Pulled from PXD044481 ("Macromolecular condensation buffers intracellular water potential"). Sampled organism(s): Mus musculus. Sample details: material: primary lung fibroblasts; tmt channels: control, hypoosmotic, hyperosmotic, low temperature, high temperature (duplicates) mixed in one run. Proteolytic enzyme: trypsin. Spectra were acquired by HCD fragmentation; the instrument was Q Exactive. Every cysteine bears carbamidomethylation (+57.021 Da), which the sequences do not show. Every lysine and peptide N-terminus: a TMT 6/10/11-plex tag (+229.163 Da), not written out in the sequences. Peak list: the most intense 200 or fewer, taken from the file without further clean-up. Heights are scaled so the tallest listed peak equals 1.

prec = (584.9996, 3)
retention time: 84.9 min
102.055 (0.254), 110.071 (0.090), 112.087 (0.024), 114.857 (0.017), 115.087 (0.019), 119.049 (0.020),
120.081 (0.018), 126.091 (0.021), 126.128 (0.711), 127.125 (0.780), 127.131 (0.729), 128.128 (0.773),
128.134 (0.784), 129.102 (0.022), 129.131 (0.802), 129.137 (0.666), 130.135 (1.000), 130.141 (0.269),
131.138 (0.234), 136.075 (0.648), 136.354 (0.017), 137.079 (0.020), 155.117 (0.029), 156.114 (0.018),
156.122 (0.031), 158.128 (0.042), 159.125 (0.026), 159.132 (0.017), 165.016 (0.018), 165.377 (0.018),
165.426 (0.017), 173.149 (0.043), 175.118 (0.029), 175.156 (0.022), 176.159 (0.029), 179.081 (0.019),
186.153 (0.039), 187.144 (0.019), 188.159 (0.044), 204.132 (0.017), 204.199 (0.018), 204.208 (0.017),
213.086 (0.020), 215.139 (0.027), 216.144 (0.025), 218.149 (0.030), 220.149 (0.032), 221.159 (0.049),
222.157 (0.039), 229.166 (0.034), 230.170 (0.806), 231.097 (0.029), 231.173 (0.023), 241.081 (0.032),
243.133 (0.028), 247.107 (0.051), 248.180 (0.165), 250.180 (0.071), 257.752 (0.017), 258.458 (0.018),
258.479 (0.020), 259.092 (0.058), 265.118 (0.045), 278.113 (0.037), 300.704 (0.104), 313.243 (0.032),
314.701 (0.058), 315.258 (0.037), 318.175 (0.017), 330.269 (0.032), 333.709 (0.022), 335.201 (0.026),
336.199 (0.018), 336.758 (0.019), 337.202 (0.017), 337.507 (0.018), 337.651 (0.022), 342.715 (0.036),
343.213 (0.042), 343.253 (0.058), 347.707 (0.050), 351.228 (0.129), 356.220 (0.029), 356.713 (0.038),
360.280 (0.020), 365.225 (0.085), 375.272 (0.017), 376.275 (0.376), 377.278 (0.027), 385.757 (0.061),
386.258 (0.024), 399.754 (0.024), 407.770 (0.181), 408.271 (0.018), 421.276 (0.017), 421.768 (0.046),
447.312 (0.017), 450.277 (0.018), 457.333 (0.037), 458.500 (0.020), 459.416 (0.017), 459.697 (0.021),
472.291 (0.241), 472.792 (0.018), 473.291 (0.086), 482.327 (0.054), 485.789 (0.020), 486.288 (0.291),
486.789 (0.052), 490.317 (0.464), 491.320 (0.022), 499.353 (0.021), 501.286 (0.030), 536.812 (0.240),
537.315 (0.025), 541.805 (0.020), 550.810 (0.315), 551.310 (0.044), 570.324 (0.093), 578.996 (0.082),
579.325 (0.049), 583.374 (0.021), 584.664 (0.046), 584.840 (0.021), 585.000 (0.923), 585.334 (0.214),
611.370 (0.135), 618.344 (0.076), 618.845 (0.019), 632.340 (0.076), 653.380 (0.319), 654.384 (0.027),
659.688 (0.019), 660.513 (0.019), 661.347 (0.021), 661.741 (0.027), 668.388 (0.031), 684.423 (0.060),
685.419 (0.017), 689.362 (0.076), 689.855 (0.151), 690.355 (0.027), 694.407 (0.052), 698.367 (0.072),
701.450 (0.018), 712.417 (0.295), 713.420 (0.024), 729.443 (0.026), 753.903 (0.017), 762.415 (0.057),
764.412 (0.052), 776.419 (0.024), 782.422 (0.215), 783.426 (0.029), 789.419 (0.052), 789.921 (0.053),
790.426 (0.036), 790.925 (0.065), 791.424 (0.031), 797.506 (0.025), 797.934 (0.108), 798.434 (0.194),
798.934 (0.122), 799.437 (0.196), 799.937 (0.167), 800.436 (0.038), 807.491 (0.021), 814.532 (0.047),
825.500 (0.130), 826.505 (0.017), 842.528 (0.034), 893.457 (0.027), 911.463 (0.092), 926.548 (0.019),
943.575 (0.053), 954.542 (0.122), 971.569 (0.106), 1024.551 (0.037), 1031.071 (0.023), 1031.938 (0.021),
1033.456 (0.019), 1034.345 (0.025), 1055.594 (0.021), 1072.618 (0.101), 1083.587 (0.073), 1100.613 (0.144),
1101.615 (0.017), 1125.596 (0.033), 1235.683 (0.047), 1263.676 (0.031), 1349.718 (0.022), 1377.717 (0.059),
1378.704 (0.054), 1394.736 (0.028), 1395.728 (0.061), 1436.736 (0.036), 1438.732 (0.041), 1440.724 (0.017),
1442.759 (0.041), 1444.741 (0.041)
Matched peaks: 102.055 imm. E, 112.087 imm. R-NH3, 126.128 reporter ion, 127.125 reporter ion, 127.131 reporter ion, 128.128 reporter ion, 128.134 reporter ion, 129.131 reporter ion, 129.137 reporter ion, 130.135 reporter ion, 130.141 reporter ion, 131.138 reporter ion, 136.075 imm. Y, 137.079 imm. Y isotope, 187.144 TL-CO internal, 213.086 ET-H2O internal, 215.139 TL internal, 230.170 intact tag, 231.097 ET internal, 231.173 intact tag isotope, 241.081 EE-H2O internal, 243.133 LE internal, 250.180 b2++, 259.092 EE internal, 278.113 YN internal, 314.701 b3++, 315.258 a1, 343.253 b1, 356.220 b4-H2O++, 356.713 b4-NH3++, 365.225 b4++, 376.275 y1, 377.278 y1 isotope, 421.768 b5++, 482.327 b2-NH3, 486.288 b6++, 486.789 b6++ isotope, 490.317 y2, 491.320 y2 isotope, 499.353 b2, 541.805 b7-H2O++, 550.810 b7++, 551.310 b7++ isotope, 578.996 p-H2O+++, 579.325 p-H2O+++ isotope, 585.000 p+++, 585.334 p+++ isotope, 611.370 b3-NH3, 632.340 b8++, 653.380 y3, 654.384 y3 isotope, 689.362 b9++, 701.450 a4, 712.417 b4-NH3, 713.420 b4-NH3 isotope, 729.443 b4, 764.412 y4-H2O, 782.422 y4, 783.426 y4 isotope, 814.532 a5, 825.500 b5-NH3, 826.505 b5-NH3 isotope, 842.528 b5, 893.457 y5-H2O, 911.463 y5, 943.575 a6, 954.542 b6-NH3, 971.569 b6, 1024.551 y6, 1072.618 a7, 1083.587 b7-NH3, 1100.613 b7, 1101.615 b7 isotope, 1125.596 y7, 1235.683 a8, 1263.676 b8, 1349.718 a9, 1377.717 b9
Best hit: LRETLEEYNK
ID confidence: 99%
Calculated monoisotopic mass: 1751.9823 Da
Share of listed intensity explained: 73%
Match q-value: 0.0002
Protein: Homeobox protein cut-like 1 (Cux1, P53564)
Location: 118-127
Residues whose order the peaks leave open: none